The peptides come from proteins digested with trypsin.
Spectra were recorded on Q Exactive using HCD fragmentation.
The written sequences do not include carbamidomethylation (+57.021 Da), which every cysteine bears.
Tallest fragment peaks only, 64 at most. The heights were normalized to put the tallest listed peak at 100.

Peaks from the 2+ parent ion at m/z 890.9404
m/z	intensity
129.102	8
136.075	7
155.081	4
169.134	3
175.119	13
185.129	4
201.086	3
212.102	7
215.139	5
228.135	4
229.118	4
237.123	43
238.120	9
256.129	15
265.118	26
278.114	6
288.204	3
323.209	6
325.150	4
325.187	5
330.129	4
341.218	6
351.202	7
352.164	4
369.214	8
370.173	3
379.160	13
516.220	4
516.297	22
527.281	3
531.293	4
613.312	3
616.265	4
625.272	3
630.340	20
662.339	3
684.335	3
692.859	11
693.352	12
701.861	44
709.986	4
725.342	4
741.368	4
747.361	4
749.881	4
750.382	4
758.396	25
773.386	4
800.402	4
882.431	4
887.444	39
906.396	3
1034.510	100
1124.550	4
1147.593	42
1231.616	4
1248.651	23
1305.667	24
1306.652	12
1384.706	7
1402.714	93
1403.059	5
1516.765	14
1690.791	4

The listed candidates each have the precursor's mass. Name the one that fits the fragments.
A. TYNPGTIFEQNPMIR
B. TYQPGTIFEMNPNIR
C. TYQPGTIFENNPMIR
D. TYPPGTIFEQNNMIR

Answer: A
Counting the matched b and y ions gives 16 for A, 4 for B, 6 for C and 4 for D.

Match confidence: 99%
Fragment assignments:
- imm. Y, 136.075
- int PG, 155.081
- y1, 175.119
- int NP, 212.102
- int TI, 215.139
- a2, 237.123
- int PGT-H2O, 238.120
- int PGT, 256.129
- b2, 265.118
- int YN, 278.114
- y2, 288.204
- int PGTI, 369.214
- int NPGT, 370.173
- b3, 379.160
- y4, 516.297
- y5-NH3, 613.312
- b6-H2O, 616.265
- y5, 630.340
- y12-H2O++, 692.859
- y12-NH3++, 693.352
- y12++, 701.861
- y6-NH3, 741.368
- b7, 747.361
- y13-H2O++, 749.881
- y13-H2O++ M+1, 750.382
- y6, 758.396
- p-NH3++, 882.431
- y7, 887.444
- y8, 1034.510
- y9, 1147.593
- y10-NH3, 1231.616
- y10, 1248.651
- y11, 1305.667
- y12-H2O, 1384.706
- y12, 1402.714
- y13, 1516.765